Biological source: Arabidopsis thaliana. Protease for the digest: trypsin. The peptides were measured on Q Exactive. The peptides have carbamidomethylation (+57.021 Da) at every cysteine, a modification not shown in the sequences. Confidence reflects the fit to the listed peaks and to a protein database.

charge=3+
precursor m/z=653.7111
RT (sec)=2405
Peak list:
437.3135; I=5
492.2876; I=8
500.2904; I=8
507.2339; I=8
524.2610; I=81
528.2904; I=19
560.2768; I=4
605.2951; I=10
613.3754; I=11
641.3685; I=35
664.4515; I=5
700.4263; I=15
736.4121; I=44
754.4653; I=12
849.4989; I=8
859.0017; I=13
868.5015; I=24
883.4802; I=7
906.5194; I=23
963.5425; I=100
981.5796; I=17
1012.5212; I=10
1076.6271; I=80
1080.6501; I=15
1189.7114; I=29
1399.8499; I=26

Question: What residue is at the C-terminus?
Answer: Arginine, R.

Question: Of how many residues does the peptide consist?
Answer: It contains 18 residues.

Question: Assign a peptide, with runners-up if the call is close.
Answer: LEPGYPLIIGGIVIPHDR, very high

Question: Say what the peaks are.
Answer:
PLII internal: 437.3135
y4-NH3: 507.2339
y4: 524.2610
b5: 560.2768
PGYPLI internal: 641.3685
y13(2+): 700.4263
y6: 736.4121
y7: 849.4989
y16(2+): 859.0017
y8: 906.5194
y9: 963.5425
y10: 1076.6271
y11: 1189.7114
y13: 1399.8499

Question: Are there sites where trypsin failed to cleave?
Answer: Count: 0.

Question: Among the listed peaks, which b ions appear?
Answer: b5.

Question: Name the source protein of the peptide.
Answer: 2-C-methyl-D-erythritol 2,4-cyclodiphosphate synthase, chloroplastic (ISPF, Q9CAK8), residues 86 to 103.